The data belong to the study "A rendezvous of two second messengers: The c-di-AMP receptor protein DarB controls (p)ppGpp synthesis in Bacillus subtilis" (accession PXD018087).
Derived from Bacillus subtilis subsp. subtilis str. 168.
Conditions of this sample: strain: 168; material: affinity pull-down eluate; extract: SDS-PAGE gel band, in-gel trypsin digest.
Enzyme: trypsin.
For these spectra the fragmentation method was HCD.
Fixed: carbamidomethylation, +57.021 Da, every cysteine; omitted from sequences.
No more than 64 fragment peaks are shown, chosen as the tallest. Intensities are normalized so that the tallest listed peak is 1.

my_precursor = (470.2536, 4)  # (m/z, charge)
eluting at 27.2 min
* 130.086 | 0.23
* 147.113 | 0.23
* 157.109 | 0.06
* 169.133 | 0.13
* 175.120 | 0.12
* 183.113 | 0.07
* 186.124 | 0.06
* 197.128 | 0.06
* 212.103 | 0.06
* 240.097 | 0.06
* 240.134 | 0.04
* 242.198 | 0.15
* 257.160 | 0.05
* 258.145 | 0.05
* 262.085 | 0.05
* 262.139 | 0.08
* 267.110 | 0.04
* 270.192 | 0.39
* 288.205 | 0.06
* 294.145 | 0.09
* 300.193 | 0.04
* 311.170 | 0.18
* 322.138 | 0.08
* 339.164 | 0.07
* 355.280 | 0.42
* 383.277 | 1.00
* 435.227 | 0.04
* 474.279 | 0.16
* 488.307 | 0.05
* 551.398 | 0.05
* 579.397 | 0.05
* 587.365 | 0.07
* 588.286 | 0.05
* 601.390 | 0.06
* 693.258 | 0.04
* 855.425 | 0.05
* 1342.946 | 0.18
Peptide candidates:
* RLIPVEWEHESQVQK	strong
Mods: none
Formula: C84H132N24O25
Monoisotopic mass: 1876.9795 Da
Error: +3.1 ppm
Bonds covered: 5 of 14
Protein: GTP pyrophosphokinase (relA, O54408)
Observed mass: 1876.985 Da
Residues whose order the peaks leave open: R1-L2, P4-V5, E6-E8, H9-Q14
Peak annotations:
| m/z | ion |
|---|---|
| 130.086 | y1-NH3 |
| 147.113 | y1 |
| 169.133 | int. PV-CO |
| 197.128 | int. PV |
| 242.198 | a2 |
| 257.160 | y2-H2O |
| 258.145 | y2-NH3 |
| 267.110 | int. EH |
| 270.192 | b2 |
| 355.280 | a3 |
| 383.277 | b3 |
| 551.398 | a5 |
| 579.397 | b5 |
| 855.425 | y7 |